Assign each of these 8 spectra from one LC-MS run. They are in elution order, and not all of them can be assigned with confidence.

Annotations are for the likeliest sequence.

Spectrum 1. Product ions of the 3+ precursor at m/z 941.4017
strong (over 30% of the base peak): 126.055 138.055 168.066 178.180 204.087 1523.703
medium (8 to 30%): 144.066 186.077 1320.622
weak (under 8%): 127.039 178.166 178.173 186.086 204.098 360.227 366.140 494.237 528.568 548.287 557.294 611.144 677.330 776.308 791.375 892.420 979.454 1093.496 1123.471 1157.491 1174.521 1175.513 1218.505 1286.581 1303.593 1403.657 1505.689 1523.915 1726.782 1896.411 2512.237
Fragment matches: 204.087 oxonium HexNAc; 138.055 oxonium HexNAc fragment; 1523.703 Y1+; 168.066 oxonium HexNAc-2H2O; 186.077 oxonium HexNAc-H2O; 1320.622 Y0+; 144.066 oxonium HexNAc fragment; 1726.782 Y2+; 366.140 oxonium HexHexNAc; 548.287 y5+; 791.375 y7+; 677.330 y6+; 979.454 y9+; 892.420 y8+; 1157.491 b11-NH3+; 1093.496 y10+; 1174.521 b11+; 360.227 y3+
Candidates:
* INNSTNEGMNVK and an N-glycan of composition HexNAc5Hex3 (+1501.555 Da), position not fixed by the fragments (confidence 0.90)

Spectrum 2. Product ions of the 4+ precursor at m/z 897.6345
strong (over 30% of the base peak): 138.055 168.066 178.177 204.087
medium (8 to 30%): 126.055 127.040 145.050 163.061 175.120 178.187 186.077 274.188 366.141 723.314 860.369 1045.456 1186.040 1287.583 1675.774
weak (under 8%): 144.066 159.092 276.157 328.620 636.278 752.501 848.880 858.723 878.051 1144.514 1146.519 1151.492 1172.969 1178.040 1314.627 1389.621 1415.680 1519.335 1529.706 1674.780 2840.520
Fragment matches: 204.087 oxonium HexNAc; 138.055 oxonium HexNAc fragment; 168.066 oxonium HexNAc-2H2O; 274.188 y2+; 186.077 oxonium HexNAc-H2O; 1045.456 y9+; 1287.583 Y1++; 366.141 oxonium HexHexNAc; 175.120 y1+; 1186.040 Y0++; 860.369 y7+; 723.314 y6+; 858.723 Y1+++; 1144.514 y10+; 1415.680 y13+; 144.066 oxonium HexNAc fragment; 1314.627 y12+; 636.278 y5+; 159.092 Imm-W
Candidates:
* WPADKEN[+1216.4229]DTGIVGQHSSC[+57.0215]DVR (confidence 0.90)

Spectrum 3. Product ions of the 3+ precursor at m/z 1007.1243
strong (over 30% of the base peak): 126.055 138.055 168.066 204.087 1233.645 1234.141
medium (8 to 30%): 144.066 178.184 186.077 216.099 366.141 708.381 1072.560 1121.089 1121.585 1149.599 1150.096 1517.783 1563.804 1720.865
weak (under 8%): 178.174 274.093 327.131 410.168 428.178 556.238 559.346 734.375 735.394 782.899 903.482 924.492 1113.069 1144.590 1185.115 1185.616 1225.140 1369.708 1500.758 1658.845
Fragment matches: none made
Candidates: no confident match

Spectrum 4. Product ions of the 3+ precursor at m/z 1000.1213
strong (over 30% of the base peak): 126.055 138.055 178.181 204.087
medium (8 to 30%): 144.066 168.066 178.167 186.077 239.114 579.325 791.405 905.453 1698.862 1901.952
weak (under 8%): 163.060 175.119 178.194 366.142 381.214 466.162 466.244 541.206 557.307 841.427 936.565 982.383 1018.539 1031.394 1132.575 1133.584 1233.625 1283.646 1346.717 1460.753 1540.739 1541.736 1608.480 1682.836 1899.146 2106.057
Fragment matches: 204.087 oxonium HexNAc; 138.055 oxonium HexNAc fragment; 168.066 oxonium HexNAc-2H2O; 186.077 oxonium HexNAc-H2O; 1901.952 Y1+; 791.405 y6+; 239.114 b2+; 579.325 y4+; 144.066 oxonium HexNAc fragment; 905.453 y7+; 1698.862 Y0+; 1233.625 b11+; 1346.717 y11+; 466.244 b4+; 175.119 y1+; 1460.753 y12+; 1018.539 y8+; 1133.584 y9+ 13C; 1132.575 y9+; 366.142 oxonium HexHexNAc
Candidates:
* THN[+1298.4760]LTNLNPDLQYR as its M+1 isotope (confidence 0.90)

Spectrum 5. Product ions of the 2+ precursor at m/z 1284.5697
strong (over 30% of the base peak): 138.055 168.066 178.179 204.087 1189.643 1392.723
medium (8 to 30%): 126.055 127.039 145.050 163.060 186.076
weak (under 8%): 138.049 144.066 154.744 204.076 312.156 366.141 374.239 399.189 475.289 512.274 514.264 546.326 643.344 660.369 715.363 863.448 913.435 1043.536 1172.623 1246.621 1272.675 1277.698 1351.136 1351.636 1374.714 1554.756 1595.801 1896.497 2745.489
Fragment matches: 204.087 oxonium HexNAc; 1392.723 Y1+; 138.055 oxonium HexNAc fragment; 1189.643 Y0+; 168.066 oxonium HexNAc-2H2O; 186.076 oxonium HexNAc-H2O; 546.326 y5+; 366.141 oxonium HexHexNAc; 144.066 oxonium HexNAc fragment; 475.289 y4+; 399.189 b4-H2O+; 660.369 y6+; 1043.536 b10+; 643.344 y6-NH3+; 1595.801 Y2+; 715.363 b7+; 374.239 y3+; 913.435 b9-NH3+; 312.156 b3-H2O+; 512.274 b5-H2O+
Candidates:
* DTLSIN[+1378.4757]ATNIK (confidence 0.90)

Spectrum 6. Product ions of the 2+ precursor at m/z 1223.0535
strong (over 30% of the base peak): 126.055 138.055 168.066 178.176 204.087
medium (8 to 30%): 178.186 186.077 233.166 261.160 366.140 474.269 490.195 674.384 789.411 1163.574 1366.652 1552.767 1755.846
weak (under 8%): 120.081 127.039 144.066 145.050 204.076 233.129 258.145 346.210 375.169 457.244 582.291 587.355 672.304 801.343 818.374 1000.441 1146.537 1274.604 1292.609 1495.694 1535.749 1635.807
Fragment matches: 138.055 oxonium HexNAc fragment; 204.087 oxonium HexNAc; 168.066 oxonium HexNAc-2H2O; 1552.767 Y0+; 186.077 oxonium HexNAc-H2O; 1755.846 Y1+; 1163.574 y10+; 233.166 a2+; 474.269 y4+; 674.384 y6+; 261.160 b2+; 366.140 oxonium HexHexNAc; 789.411 y7+; 490.195 int(PYND); 1146.537 y10-NH3+; 144.066 oxonium HexNAc fragment; 120.081 Imm-F; 582.291 y10++; 346.210 y3+; 375.169 int(PYN); 457.244 y4-NH3+; 1292.609 y11+; 587.355 y5+; 258.145 y2-NH3+; 1274.604 y11-H2O+
Candidates:
* FLEPYNDSIQAQK with an N-glycan of about 892 Da, composition not settled (confidence 0.90)

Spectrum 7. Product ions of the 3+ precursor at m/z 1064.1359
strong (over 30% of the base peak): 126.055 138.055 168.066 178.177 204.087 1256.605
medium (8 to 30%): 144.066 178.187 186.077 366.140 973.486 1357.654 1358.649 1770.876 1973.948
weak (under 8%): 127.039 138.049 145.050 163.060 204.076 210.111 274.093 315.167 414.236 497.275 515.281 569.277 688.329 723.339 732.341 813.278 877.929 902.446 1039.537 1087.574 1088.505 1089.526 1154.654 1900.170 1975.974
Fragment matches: 204.087 oxonium HexNAc; 138.055 oxonium HexNAc fragment; 1256.605 y11+; 168.066 oxonium HexNAc-2H2O; 186.077 oxonium HexNAc-H2O; 1358.649 y12+ 13C; 1357.654 y12+; 144.066 oxonium HexNAc fragment; 366.140 oxonium HexHexNAc; 973.486 y8+; 1770.876 Y0+; 1973.948 Y1+; 902.446 y7+; 1088.505 y9+; 569.277 y4+; 732.341 y5+; 414.236 b4+; 497.275 b5-H2O+; 515.281 b5+; 315.167 b3+; 1039.537 b11+
Candidates:
* ISN[+1419.5022]VTPADAGIYYC[+57.0215]VK (confidence 0.90)

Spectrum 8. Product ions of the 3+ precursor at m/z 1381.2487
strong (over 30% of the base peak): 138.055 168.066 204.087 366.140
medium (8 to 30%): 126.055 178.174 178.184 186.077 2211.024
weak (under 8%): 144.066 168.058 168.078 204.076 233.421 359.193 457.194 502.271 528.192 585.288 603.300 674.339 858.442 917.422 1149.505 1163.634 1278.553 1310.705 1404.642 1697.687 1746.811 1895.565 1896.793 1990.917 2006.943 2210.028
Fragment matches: 138.055 oxonium HexNAc fragment; 168.066 oxonium HexNAc-2H2O; 204.087 oxonium HexNAc; 366.140 oxonium HexHexNAc; 186.077 oxonium HexNAc-H2O; 2211.024 Y1+ 13C; 603.300 y5+; 2210.028 Y1+; 144.066 oxonium HexNAc fragment; 674.339 y6+; 2006.943 Y0+; 1149.505 y10+; 917.422 y8+; 528.192 oxonium Hex2HexNAc; 502.271 b5+; 1278.553 y11+; 1404.642 b13+; 858.442 b8+; 457.194 int(PEET); 585.288 y5-H2O+; 359.193 y3-H2O+
Candidates:
* AVISMLNETMNEAPEETK plus an N-glycan near 2134 Da; its composition is open, taking the precursor as the M+1 isotope peak (confidence 0.90)

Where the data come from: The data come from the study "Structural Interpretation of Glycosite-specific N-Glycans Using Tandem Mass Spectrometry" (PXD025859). Recorded for this sample: organism: Mus musculus; material: brain; treatment: fucosidase. The protein sample was treated with trypsin for digestion. Instrument = Orbitrap Fusion Lumos; fragmentation = HCD.